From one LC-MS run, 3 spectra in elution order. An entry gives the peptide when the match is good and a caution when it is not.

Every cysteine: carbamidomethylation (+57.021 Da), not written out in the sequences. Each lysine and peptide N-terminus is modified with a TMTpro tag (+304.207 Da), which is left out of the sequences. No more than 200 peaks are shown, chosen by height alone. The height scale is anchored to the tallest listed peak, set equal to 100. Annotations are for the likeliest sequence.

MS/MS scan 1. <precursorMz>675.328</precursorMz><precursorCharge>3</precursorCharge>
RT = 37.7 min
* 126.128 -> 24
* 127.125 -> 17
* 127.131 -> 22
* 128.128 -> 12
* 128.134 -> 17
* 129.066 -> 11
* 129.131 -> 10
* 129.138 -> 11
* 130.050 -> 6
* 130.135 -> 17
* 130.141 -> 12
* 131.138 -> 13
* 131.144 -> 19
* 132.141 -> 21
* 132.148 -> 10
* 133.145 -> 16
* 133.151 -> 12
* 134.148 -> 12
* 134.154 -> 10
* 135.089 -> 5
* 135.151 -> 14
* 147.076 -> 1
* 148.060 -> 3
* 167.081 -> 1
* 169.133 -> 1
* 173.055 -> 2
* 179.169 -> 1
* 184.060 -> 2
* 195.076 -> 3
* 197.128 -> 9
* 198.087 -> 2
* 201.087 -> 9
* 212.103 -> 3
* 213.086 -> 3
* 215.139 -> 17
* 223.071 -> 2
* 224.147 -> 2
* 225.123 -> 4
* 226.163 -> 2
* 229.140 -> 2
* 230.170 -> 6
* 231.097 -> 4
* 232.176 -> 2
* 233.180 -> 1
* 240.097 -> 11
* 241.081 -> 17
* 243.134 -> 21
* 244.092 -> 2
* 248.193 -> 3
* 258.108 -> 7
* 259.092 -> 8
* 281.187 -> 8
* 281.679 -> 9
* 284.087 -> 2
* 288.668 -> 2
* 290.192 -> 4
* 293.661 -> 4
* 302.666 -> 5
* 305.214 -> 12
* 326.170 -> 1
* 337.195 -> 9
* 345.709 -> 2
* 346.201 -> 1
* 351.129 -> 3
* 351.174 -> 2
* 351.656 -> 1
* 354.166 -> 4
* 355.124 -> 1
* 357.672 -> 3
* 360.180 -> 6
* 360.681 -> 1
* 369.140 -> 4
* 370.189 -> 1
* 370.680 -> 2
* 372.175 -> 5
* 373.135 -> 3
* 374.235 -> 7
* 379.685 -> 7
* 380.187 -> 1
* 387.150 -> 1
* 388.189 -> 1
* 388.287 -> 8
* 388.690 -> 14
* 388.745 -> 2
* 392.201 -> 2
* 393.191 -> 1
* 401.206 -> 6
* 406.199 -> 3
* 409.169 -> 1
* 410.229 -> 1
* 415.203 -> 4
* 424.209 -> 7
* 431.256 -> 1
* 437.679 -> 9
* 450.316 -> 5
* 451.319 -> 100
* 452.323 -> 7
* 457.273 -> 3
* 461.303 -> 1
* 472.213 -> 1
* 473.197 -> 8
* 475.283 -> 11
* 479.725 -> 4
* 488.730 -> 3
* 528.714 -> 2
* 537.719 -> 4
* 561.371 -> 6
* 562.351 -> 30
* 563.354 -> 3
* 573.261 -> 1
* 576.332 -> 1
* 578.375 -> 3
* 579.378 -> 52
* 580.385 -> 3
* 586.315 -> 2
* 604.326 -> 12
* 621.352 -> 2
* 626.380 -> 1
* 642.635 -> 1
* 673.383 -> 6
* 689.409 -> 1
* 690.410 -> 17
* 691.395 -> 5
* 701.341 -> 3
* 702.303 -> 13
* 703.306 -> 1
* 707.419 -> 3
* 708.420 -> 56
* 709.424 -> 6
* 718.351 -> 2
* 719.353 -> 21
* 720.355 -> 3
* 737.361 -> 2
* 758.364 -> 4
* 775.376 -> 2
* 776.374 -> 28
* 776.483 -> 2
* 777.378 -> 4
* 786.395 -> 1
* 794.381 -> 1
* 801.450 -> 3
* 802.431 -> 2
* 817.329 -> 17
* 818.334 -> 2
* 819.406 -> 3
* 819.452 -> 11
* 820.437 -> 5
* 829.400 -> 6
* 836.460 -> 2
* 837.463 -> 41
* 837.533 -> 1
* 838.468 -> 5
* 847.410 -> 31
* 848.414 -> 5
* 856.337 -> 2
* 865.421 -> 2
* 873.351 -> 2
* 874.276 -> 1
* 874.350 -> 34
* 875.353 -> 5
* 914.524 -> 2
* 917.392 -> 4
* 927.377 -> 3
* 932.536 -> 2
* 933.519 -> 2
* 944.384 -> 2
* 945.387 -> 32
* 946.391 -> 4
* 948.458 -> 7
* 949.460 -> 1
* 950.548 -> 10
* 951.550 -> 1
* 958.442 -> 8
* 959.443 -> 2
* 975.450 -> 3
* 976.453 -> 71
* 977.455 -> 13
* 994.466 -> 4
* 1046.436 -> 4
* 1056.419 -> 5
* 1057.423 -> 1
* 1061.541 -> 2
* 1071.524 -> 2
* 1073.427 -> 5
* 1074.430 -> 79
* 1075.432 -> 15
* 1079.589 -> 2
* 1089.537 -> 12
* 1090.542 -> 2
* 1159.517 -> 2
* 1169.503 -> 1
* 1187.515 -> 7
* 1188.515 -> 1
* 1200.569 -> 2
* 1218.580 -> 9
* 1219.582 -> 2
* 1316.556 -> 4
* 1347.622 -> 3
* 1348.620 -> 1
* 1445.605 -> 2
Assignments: y(1) +K 451.32 | y(1)²⁺ 226.16 | y(2) +Q 579.38 | y(2)²⁺ 290.19 | y(3) +E 708.42 | y(4) +E 837.46 | y(5) +L 950.55 | y(6) +E 1079.59 | y(8)²⁺ +GA 604.33 | b(1) +S[Phospho] 472.21 | b(2) +T 573.26 | b(3) +E 702.30 | b(4) +D 817.33 | b(5) +G 874.35 | b(6) +A 945.39 | b(7) +E 1074.43 | b(8) +L 1187.52 | b(9) +E 1316.56 | b(10) +E 1445.61 | y(2)-H2O 561.37 | y(2)-NH3 562.35 | y(2)-NH3²⁺ 281.68 | y(3)-H2O 690.41 | y(3)-NH3 691.40 | y(3)-H2O²⁺ 345.71 | y(3)-NH3²⁺ 346.20 | y(4)-H2O 819.45 | y(4)-NH3 820.44 | y(4)-H2O²⁺ 410.23 | y(5)-H2O 932.54 | y(5)-NH3 933.52 | b(2)-H3PO4 475.28 | b(4)-H3PO4 719.35 | b(5)-H3PO4 776.37 | b(5)-H2O 856.34 | b(6)-H3PO4 847.41 | b(6)-H2O 927.38 | b(7)-H3PO4 976.45 | b(7)-H2O 1056.42 | b(8)-H3PO4 1089.54 | b(8)-H2O 1169.50 | b(9)-H3PO4 1218.58 | b(10)-H3PO4 1347.62 | a(6) 917.39 | a(7) 1046.44 | a(8) 1159.52 | int GA 129.07 | int DG 173.06 | int AE 201.09 | int TE-H2O 213.09 | int EL-CO 215.14 | int EL-H2O 225.12 | int TE 231.10 | int EQ-H2O 240.10 | int EE-H2O 241.08 | int EL 243.13 | int DGA 244.09 | int EQ 258.11 | int EE 259.09 | int ELE-H2O 354.17 | int EEQ-H2O 369.14 | int ELE 372.18 | int EDGA 373.14 | int EEQ 387.15 | cleaved tag 305.21 | reporter 126.13 | reporter 127.13 | reporter 127.13 | reporter 128.13 | reporter 128.13 | reporter 129.13 | reporter 129.14 | reporter 130.14 | reporter 130.14 | reporter 131.14 | reporter 131.14 | reporter 132.14 | reporter 132.15 | reporter 133.15 | reporter 133.15 | reporter 134.15 | reporter 134.15 | reporter 135.15 | y(1) iso1 452.32 | y(2)-NH3 iso1 563.35 | y(2) iso1 580.39 | b(3) iso1 703.31 | y(3) iso1 709.42 | b(4)-H3PO4 iso1 720.36 | b(5)-H3PO4 iso1 777.38 | b(4) iso1 818.33 | y(4) iso1 838.47 | b(6)-H3PO4 iso1 848.41 | b(5) iso1 875.35 | b(6) iso1 946.39 | y(5) iso1 951.55 | b(7)-H3PO4 iso1 977.46 | b(7)-H2O iso1 1057.42 | b(7) iso1 1075.43 | b(8)-H3PO4 iso1 1090.54 | b(8) iso1 1188.52 | b(9)-H3PO4 iso1 1219.58 | b(10)-H3PO4 iso1 1348.62
Top candidate: S[Phospho]TEDGAELEEQK
Confidence in the match: 95%

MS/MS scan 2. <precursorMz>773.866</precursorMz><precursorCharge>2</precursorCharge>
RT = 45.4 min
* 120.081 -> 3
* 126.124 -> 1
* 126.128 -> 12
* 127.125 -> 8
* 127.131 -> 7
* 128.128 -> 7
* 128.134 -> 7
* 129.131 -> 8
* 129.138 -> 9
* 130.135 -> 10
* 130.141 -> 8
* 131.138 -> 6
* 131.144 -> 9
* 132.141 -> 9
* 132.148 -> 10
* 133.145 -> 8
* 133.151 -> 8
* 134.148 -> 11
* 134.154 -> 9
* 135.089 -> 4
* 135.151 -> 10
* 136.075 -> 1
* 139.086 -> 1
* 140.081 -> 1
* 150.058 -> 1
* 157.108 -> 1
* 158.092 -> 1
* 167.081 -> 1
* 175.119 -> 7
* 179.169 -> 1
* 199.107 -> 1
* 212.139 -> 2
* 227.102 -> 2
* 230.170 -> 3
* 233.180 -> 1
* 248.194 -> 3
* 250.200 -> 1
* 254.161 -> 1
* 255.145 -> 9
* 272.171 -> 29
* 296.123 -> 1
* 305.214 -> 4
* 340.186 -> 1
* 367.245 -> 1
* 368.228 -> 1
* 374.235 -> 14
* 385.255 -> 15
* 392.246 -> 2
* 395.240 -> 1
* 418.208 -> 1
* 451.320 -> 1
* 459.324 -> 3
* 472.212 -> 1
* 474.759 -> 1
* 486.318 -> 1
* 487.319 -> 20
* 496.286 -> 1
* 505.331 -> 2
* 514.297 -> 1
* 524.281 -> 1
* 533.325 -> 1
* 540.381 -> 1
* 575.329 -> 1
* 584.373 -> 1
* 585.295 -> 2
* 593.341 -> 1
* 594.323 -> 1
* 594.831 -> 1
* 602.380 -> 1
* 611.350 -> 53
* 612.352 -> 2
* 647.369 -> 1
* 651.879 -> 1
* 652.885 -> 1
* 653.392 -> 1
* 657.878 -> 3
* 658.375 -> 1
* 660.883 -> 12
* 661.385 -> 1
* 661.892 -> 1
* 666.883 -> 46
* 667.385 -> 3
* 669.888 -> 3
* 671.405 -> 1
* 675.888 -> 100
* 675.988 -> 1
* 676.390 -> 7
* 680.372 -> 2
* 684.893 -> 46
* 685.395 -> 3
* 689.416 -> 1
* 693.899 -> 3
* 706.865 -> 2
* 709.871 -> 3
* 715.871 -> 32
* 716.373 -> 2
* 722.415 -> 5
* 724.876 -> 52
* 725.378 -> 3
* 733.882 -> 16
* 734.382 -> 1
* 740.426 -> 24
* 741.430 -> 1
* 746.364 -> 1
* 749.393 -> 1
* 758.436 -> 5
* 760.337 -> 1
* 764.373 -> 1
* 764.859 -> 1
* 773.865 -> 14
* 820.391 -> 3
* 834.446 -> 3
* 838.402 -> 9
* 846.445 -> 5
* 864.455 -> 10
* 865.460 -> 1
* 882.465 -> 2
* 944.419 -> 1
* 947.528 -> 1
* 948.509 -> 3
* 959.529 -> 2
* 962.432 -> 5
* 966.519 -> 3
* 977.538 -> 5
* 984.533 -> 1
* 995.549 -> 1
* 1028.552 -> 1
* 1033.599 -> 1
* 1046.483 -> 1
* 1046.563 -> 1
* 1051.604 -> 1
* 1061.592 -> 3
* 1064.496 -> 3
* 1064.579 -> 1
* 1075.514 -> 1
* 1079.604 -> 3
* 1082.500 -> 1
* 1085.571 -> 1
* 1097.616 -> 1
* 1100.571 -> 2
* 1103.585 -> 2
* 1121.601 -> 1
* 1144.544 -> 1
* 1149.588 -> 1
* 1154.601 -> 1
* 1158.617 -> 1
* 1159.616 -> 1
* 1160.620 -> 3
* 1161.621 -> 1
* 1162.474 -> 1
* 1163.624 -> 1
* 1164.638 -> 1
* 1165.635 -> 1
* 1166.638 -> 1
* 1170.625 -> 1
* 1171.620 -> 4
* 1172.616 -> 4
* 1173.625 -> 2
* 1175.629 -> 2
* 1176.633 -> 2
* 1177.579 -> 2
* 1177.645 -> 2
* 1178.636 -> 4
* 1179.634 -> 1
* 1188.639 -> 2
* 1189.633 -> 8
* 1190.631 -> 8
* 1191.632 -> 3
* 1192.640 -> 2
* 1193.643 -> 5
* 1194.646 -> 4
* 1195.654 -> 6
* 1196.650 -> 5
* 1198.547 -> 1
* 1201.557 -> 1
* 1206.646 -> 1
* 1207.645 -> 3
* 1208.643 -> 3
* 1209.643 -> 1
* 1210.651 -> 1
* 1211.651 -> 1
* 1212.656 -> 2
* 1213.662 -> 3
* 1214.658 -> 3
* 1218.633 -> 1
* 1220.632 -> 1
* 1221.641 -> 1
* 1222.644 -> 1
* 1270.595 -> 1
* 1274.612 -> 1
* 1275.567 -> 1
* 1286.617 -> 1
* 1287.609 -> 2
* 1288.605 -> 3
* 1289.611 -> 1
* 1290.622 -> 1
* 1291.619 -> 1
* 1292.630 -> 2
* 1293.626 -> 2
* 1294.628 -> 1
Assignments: y(1) +R 175.12 | y(2) +P 272.17 | y(3) +L 385.26 | y(4) +E 514.30 | y(5) +P 611.35 | y(8) +PSS[Phospho] 962.43 | y(9) +L 1075.51 | b(1) +S[Phospho] 472.21 | b(2) +L 585.30 | b(7) 1162.47 | b(8) +L 1275.57 | y(1)-H2O 157.11 | y(1)-NH3 158.09 | y(2)-H2O 254.16 | y(2)-NH3 255.15 | y(3)-H2O 367.25 | y(3)-NH3 368.23 | y(4)-H2O 496.29 | y(5)-H2O 593.34 | y(5)-NH3 594.32 | y(6)-H3PO4 680.37 | y(6)-H2O 760.34 | y(8)-H3PO4 864.46 | y(8)-H2O 944.42 | y(9)-H3PO4 977.54 | b(2)-H3PO4 487.32 | b(3)-H3PO4 584.37 | b(4)-H3PO4 671.41 | b(5)-H3PO4 838.40 | b(7)-H3PO4 1064.50 | b(8)-H3PO4 1177.58 | prec-H3PO4²⁺ 724.88 | prec-H2O²⁺ 764.86 | prec²⁺ 773.87 | int PEL 340.19 | cleaved tag 305.21 | reporter 126.12 | reporter 126.13 | reporter 127.13 | reporter 127.13 | reporter 128.13 | reporter 128.13 | reporter 129.13 | reporter 129.14 | reporter 130.14 | reporter 130.14 | reporter 131.14 | reporter 131.14 | reporter 132.14 | reporter 132.15 | reporter 133.15 | reporter 133.15 | reporter 134.15 | reporter 134.15 | reporter 135.15 | y(5) iso1 612.35 | prec-H3PO4²⁺ iso1 725.38 | y(8)-H3PO4 iso1 865.46
Top candidate: S[Phospho]LPSS[Phospho]PELPR
Confidence in the match: 99%

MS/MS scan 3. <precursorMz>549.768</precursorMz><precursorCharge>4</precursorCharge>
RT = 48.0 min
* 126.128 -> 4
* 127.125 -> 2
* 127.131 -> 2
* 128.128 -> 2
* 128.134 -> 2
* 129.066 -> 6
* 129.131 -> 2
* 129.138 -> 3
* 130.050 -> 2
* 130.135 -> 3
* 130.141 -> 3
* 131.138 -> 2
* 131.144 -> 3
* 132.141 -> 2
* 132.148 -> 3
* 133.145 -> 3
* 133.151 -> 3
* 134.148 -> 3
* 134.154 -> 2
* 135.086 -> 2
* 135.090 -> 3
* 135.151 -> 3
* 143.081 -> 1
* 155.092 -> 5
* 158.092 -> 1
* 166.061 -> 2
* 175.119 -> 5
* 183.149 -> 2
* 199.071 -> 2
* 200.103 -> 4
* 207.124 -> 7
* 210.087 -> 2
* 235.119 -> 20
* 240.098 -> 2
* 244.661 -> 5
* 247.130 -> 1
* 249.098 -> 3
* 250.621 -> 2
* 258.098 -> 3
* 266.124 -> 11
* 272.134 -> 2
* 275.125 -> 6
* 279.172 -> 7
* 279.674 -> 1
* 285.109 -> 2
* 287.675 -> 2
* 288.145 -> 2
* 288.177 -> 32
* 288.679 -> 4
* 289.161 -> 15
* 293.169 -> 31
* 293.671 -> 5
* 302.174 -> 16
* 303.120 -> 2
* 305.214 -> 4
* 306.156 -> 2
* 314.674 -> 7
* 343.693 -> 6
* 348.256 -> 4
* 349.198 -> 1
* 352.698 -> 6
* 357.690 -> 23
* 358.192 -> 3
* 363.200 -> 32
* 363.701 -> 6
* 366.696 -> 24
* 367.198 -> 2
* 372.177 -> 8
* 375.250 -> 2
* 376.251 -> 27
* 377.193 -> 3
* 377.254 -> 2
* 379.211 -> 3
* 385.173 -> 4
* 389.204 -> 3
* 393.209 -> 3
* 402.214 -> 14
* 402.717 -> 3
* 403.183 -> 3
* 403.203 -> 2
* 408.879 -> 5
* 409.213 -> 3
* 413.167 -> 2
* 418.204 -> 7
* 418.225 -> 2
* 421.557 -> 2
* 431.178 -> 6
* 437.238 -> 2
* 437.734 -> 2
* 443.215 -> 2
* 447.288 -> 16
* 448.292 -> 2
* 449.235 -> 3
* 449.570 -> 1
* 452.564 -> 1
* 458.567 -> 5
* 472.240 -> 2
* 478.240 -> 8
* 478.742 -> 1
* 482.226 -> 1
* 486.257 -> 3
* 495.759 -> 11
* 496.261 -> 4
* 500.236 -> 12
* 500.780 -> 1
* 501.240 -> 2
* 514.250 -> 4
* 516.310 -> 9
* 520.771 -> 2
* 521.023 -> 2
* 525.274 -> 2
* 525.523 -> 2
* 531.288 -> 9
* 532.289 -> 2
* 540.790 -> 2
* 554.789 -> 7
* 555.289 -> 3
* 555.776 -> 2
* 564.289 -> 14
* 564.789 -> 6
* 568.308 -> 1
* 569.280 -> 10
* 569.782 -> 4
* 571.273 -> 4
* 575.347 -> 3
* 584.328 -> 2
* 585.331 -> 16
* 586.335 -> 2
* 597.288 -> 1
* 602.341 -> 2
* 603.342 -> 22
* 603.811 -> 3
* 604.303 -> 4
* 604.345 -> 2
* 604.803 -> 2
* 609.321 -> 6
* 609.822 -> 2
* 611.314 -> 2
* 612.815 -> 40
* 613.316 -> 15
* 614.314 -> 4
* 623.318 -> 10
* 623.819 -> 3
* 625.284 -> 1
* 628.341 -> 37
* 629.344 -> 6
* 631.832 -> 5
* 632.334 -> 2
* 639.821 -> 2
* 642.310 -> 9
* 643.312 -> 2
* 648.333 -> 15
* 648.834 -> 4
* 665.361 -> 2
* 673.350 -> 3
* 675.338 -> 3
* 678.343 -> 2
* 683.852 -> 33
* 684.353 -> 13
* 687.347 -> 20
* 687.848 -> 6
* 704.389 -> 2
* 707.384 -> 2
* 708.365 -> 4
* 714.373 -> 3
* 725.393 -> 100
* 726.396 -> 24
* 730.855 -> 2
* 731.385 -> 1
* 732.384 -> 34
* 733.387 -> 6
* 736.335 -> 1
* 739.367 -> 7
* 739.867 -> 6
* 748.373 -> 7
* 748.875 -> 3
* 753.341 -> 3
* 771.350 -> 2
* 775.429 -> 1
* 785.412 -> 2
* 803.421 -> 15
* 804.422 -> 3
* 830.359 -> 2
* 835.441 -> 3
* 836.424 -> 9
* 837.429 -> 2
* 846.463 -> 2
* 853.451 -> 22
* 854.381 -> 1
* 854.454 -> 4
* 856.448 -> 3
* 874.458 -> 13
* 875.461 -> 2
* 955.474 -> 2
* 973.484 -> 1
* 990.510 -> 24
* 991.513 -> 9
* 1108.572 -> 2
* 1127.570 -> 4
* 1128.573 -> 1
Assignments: y(1) +R 175.12 | y(2) +N 289.16 | y(3) +E 418.20 | y(4) +L 531.29 | y(5) +P 628.34 | y(5)²⁺ 314.67 | y(6) +P 725.39 | y(6)²⁺ 363.20 | y(7) +Q 853.45 | y(8) +H 990.51 | y(8)²⁺ 495.76 | y(9) +H 1127.57 | y(9)²⁺ 564.29 | y(10)²⁺ +P 612.82 | y(10)³⁺ 408.88 | y(11)²⁺ +A 648.33 | y(12)²⁺ +A 683.85 | y(13)²⁺ +E 748.37 | b(1) +A 376.25 | b(2) +A 447.29 | b(5) +S[Phospho]SE 830.36 | b(11)²⁺ 736.34 | y(1)-NH3 158.09 | y(2)-NH3 272.13 | y(5)-NH3 611.31 | y(6)-H2O 707.38 | y(6)-NH3 708.37 | y(7)-H2O 835.44 | y(7)-NH3 836.42 | y(7)-H2O²⁺ 418.23 | y(8)-NH3 973.48 | y(9)-NH3²⁺ 555.78 | y(10)-H2O²⁺ 603.81 | y(10)-NH3²⁺ 604.30 | y(11)-NH3²⁺ 639.82 | y(12)-NH3²⁺ 675.34 | y(13)-H2O²⁺ 739.37 | b(3)-H3PO4 516.31 | b(4)-H3PO4 603.34 | b(5)-H3PO4 732.38 | b(6)-H3PO4 803.42 | b(7)-H3PO4 874.46 | b(9)-H3PO4 1108.57 | b(9)-H3PO4²⁺ 554.79 | b(10)-H3PO4²⁺ 623.32 | b(11)-H3PO4²⁺ 687.35 | a(1) 348.26 | prec-H3PO4⁴⁺ 525.27 | int AA 143.08 | int PH-CO 207.12 | int PH 235.12 | int HH-CO 247.13 | int HQ 266.12 | int HH 275.13 | int APH 306.16 | int PHH 372.18 | int AAPH 377.19 | int HHQ 403.18 | int PPLE 437.24 | int APHH 443.22 | int PHHQ 500.24 | int PHHQP 597.29 | cleaved tag 305.21 | reporter 126.13 | reporter 127.13 | reporter 127.13 | reporter 128.13 | reporter 128.13 | reporter 129.13 | reporter 129.14 | reporter 130.14 | reporter 130.14 | reporter 131.14 | reporter 131.14 | reporter 132.14 | reporter 132.15 | reporter 133.15 | reporter 133.15 | reporter 134.15 | reporter 134.15 | reporter 135.15 | y(6)²⁺ iso1 363.70 | b(1) iso1 377.25 | y(10)³⁺ iso1 409.21 | b(2) iso1 448.29 | y(8)²⁺ iso1 496.26 | int PHHQ iso1 501.24 | prec-H3PO4⁴⁺ iso1 525.52 | y(4) iso1 532.29 | b(9)-H3PO4²⁺ iso1 555.29 | y(9)²⁺ iso1 564.79 | b(4)-H3PO4 iso1 604.35 | y(10)-NH3²⁺ iso1 604.80 | y(10)²⁺ iso1 613.32 | b(10)-H3PO4²⁺ iso1 623.82 | y(5) iso1 629.34 | y(11)²⁺ iso1 648.83 | y(12)²⁺ iso1 684.35 | b(11)-H3PO4²⁺ iso1 687.85 | y(6) iso1 726.40 | b(5)-H3PO4 iso1 733.39 | y(13)-H2O²⁺ iso1 739.87 | y(13)²⁺ iso1 748.88 | b(6)-H3PO4 iso1 804.42 | y(7)-NH3 iso1 837.43 | y(7) iso1 854.45 | b(7)-H3PO4 iso1 875.46 | y(8) iso1 991.51 | y(9) iso1 1128.57
Top candidate: AAS[Phospho]SEAAPHHQPPLENR
Confidence in the match: 65%
Other contenders: AASS[Phospho]EAAPHHQPPLENR (30%)

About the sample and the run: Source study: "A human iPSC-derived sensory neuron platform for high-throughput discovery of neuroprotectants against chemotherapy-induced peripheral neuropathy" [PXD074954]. The analysed material came from Homo sapiens. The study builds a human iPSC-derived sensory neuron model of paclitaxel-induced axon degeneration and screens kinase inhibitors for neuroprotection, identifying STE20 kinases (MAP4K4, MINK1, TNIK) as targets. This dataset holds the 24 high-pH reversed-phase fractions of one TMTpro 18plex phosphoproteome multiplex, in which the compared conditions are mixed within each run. Sample details: run type: fraction series; extract: Fe-NTA phosphopeptide enrichment; fraction: 17. The sample was digested using trypsin. Instrument: Orbitrap Ascend, HCD.